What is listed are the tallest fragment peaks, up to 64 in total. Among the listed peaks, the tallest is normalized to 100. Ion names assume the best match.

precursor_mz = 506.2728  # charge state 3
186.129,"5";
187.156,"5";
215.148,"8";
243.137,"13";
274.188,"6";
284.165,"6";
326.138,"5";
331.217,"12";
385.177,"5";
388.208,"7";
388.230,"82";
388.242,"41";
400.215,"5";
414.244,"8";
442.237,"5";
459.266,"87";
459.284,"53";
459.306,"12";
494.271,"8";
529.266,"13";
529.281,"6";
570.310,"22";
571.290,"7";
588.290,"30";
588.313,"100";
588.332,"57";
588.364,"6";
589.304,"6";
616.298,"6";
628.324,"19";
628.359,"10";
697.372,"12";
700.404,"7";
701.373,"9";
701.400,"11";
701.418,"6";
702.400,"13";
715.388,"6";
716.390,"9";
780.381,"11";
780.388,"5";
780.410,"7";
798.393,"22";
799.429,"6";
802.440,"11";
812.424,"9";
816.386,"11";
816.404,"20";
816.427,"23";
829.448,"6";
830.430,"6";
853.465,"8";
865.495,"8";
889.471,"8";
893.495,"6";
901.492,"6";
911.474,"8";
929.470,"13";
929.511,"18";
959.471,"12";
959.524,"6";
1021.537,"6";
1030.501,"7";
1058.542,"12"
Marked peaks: 186.129 [b2+]; 243.137 [internal LE]; 274.188 [y2+]; 331.217 [y3+]; 388.230 [y4+]; 414.244 [b4+]; 442.237 [y5-NH3+]; 459.266 [y5+]; 529.266 [b5+]; 570.310 [y6-H2O+]; 571.290 [y6-NH3+]; 588.313 [y6+]; 628.324 [b6+]; 697.372 [b7-H2O+]; 701.400 [y7+]; 715.388 [b7+]; 798.393 [b8-H2O+]; 802.440 [y8+]; 816.404 [b8+]; 889.471 [y9+]; 901.492 [a9+]; 911.474 [b9-H2O+]; 929.511 [b9+]; 1058.542 [b10+]
Sequence: GKEVDVSTLEAGGVR - 99%
Modified residues: none
Molecular formula: C63H109N19O24
Monoisotopic mass: 1515.7893 Da
Precursor error: +4.8 ppm
Bonds covered: 11 of 14
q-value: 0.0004
Precursor neutral mass: 1515.797 Da
Residues whose order the peaks leave open: G1-K2, E3-V4, V14-R15

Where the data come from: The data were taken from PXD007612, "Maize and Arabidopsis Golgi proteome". The study's record names Arabidopsis thaliana and Zea mays. Digestion protease: trypsin. The instrument used was TripleTOF 5600.